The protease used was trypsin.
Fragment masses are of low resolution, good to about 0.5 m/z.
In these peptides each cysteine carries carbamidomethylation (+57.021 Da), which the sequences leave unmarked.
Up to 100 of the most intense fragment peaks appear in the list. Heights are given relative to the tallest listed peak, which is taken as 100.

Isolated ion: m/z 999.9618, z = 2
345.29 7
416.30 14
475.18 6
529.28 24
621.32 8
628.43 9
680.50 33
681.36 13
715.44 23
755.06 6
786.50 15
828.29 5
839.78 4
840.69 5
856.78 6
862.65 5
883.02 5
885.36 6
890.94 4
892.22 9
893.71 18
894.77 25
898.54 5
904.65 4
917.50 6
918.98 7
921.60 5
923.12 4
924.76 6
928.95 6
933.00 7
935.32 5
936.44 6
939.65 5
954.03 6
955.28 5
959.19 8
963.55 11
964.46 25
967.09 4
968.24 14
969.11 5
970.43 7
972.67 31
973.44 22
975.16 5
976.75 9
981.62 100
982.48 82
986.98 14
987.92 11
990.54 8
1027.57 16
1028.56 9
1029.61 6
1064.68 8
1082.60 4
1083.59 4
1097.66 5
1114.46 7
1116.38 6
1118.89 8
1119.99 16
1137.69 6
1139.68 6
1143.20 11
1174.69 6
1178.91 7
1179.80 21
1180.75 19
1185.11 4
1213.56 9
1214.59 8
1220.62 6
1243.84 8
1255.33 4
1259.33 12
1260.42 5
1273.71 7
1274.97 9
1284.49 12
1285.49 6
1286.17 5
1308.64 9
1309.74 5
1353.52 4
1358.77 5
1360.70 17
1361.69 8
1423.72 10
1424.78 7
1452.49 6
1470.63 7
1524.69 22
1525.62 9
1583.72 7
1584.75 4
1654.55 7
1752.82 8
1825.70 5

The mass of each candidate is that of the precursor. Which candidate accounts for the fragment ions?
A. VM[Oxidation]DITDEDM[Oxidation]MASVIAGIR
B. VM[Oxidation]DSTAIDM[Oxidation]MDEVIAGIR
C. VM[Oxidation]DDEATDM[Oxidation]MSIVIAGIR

It's A: VM[Oxidation]DITDEDM[Oxidation]MASVIAGIR. Count of matched b and y ions: 21 for A, 9 for B and 11 for C.

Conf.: 90%
Other candidates: VM[Oxidation]DITDEDMM[Oxidation]ASVIAGIR [10%]
Fragment matches (best match): 345.29 = y3, 416.30 = y4, 529.28 = y5, 628.43 = y6, 715.44 = y7, 786.50 = y8, 1064.68 = y10, 1308.64 = y12, 1423.72 = y13, 1524.69 = y14, 1752.82 = y16, 475.18 = b4, 935.32 = b8, 1213.56 = b10, 1284.49 = b11, 1470.63 = b13, 1583.72 = b14, 1353.52 = b12-18, 1452.49 = b13-18, 1214.59 = b10+i, 1285.49 = b11+i, 1309.74 = y12+i, 1424.78 = y13+i, 1525.62 = y14+i, 1584.75 = b14+i